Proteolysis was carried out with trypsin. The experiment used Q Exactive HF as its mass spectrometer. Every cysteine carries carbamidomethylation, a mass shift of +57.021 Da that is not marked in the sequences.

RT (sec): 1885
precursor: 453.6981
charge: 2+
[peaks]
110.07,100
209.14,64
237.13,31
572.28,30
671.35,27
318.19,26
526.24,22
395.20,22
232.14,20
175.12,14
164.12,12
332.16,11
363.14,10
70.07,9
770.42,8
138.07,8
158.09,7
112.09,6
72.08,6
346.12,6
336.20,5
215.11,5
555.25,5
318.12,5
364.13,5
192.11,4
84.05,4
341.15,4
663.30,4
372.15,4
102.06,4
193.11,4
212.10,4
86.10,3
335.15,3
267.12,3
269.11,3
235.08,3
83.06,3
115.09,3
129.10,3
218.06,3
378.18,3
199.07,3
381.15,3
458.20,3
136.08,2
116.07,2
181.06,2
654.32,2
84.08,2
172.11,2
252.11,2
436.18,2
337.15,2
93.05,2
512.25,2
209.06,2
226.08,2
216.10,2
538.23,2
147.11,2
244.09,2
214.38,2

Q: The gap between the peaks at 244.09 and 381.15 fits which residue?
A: A gap of 137.06 fits histidine (H), residue mass 137.06.

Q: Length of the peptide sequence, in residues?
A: 7 residues long.

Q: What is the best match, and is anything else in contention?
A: ENHMYGR (99%)

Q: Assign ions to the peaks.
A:
175.12	y1
232.14	y2
395.20	y3
526.24	y4
663.30	y5
332.16	y5++
244.09	b2
381.15	b3
158.09	y1-NH3
215.11	y2-NH3
378.18	y3-NH3
226.08	b2-H2O
363.14	b3-H2O
364.13	b3-NH3
102.06	a1
216.10	a2
252.11	int. NH
269.11	int. HM
84.05	imm(E-H2O)
110.07	imm(H)
112.09	imm(R-NH3)
136.08	imm(Y)
Likely also present: HVVPNEGR [z=2] - b2 237.13, b3 336.20, y5 572.28, y6 671.35, y7 770.42